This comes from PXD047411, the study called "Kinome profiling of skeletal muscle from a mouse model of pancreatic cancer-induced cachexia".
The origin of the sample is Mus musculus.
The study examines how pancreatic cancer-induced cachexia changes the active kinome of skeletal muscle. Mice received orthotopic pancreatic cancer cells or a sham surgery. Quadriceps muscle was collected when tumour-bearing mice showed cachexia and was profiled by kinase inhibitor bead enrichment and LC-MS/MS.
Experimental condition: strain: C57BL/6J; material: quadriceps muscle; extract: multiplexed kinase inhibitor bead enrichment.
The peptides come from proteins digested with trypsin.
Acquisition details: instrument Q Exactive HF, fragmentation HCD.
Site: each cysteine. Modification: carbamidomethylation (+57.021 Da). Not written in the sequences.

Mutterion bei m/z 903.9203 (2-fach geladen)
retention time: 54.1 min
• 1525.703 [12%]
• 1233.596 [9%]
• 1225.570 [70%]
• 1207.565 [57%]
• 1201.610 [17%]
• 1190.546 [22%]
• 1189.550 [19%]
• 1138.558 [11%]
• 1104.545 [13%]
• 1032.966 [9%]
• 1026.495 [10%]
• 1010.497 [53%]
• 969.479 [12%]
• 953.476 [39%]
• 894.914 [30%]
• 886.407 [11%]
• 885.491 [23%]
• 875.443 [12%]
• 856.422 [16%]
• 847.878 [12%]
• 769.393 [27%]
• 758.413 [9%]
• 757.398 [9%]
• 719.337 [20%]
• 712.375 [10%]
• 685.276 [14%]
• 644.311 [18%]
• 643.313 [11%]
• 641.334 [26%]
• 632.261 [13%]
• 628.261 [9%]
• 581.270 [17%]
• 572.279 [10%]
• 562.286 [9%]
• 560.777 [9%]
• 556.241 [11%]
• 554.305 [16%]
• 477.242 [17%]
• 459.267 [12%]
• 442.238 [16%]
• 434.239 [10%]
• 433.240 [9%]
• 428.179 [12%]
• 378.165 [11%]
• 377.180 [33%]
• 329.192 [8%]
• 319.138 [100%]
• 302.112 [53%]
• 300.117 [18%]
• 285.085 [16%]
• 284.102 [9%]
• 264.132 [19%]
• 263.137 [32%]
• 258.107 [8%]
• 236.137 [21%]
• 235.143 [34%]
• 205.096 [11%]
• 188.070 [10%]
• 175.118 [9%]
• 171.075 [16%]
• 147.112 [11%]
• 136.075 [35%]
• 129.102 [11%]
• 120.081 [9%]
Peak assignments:
y1	175.118
y3	329.192
y6	554.305
y7	641.334
y8	712.375
y9	769.393
y10	856.422
y11	953.476
y11²⁺	477.242
y12	1010.497
y13	1138.558
y13-H2O²⁺	560.777
precursor-H2O²⁺	894.914
Call: GSPGSPGEQGPSGASGPAGPR (prob. 0.99)
PTMs: none; Molecular formula: C73H115N25O29; Mass error: -1.8 ppm; Share of listed intensity explained: 22%; Source protein: Collagen alpha-1(I) chain (Col1a1, P11087); Protein's organism: Mus musculus; Measured neutral mass: 1805.826 Da; Cleavage: one end was not made by the enzyme